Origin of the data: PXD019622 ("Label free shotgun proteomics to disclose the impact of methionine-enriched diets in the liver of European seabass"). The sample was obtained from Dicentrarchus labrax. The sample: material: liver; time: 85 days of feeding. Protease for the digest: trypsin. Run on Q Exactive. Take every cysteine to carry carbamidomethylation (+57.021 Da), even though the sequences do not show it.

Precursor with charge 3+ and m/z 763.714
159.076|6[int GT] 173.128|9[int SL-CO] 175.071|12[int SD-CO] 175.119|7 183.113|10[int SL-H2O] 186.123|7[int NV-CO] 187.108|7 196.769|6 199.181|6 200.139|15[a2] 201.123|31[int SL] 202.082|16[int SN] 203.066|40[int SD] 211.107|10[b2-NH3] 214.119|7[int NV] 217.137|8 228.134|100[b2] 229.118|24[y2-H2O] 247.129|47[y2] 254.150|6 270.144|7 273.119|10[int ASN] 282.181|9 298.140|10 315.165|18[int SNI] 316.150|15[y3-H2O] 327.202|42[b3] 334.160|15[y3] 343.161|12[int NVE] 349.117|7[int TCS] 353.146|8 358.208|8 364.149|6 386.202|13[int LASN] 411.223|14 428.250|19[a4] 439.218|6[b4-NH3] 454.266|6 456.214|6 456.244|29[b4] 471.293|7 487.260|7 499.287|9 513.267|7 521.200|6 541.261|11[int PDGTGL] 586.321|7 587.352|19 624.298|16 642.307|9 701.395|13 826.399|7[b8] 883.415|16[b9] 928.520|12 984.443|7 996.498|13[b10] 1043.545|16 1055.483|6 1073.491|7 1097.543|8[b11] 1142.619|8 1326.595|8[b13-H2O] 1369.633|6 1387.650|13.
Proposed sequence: INVEPDGTGLTCSLASNILSDL (90%)
Molecular formula: C96H161N25O37S
Bonds covered: 9 of 21
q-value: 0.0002